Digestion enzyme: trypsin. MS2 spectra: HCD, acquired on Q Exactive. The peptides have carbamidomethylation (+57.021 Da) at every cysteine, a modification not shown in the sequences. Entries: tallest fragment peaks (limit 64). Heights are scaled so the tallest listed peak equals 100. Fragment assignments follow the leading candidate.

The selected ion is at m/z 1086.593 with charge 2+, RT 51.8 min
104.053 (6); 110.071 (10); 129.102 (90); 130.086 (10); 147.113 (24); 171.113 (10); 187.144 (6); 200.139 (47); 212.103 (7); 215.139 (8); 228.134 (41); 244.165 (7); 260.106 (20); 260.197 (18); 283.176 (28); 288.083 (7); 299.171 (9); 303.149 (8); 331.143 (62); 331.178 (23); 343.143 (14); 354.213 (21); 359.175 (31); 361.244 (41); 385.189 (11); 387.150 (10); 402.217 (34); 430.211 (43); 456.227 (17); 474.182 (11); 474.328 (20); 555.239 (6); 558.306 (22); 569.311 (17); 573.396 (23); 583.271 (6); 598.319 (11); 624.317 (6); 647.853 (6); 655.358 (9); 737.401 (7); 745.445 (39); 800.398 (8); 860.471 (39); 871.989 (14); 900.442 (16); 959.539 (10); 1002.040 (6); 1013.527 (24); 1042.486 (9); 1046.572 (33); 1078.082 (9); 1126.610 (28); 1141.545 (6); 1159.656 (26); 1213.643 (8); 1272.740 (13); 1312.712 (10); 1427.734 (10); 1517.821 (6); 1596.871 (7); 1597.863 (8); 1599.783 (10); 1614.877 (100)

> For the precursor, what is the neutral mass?
Neutral mass = 2 × (m/z − 1.00728) = 2171.171 Da.

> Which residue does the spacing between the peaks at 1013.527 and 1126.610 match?
Peak-to-peak difference 113.083; matches leucine or isoleucine (L/I), residue mass 113.084.

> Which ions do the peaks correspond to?
y1 +K: 147.113
y2 +I: 260.197
y3 +T: 361.244
y4 +I: 474.328
y5 +V: 573.396
y7 +GD: 745.445
y8 +N(+0.98): 860.471
y9 +V: 959.539
y10 +S: 1046.572
y11 +I: 1159.656
y12 +I: 1272.740
y14 +NM: 1517.821
y15 +P: 1614.877
y16(2+) +K: 871.989
b2 +VA: 171.113
b3 +G: 228.134
b4 +M: 359.175
b5 +A: 430.211
b6 +K: 558.306
b7 +P: 655.358
b9 +NM: 900.442
b10 +I: 1013.527
b11 +I: 1126.610
b12 +S: 1213.643
b13 +V: 1312.712
b14 +N(+0.98): 1427.734
b16 +GD: 1599.783
b16(2+): 800.398
y1-18: 129.102
y1-17: 130.086
y15-18: 1596.871
y15-17: 1597.863
b12-18(2+): 598.319
b13-18(2+): 647.853
a3: 200.139
a4: 331.178
a5: 402.217
precursor-17(2+): 1078.082
int(IT-28): 187.144
int(PN): 212.103
int(IT): 215.139
int(AGM): 260.106
int(N(+0.98)GD): 288.083
int(AGMA): 331.143
int(PNM): 343.143
int(VN(+0.98)GD): 387.150
int(PNMI): 456.227
int(PNMII): 569.311
imm(M): 104.053

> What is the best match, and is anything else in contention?
VAGMAKPNMIISVN(+0.98)GDVITIK, probability 99%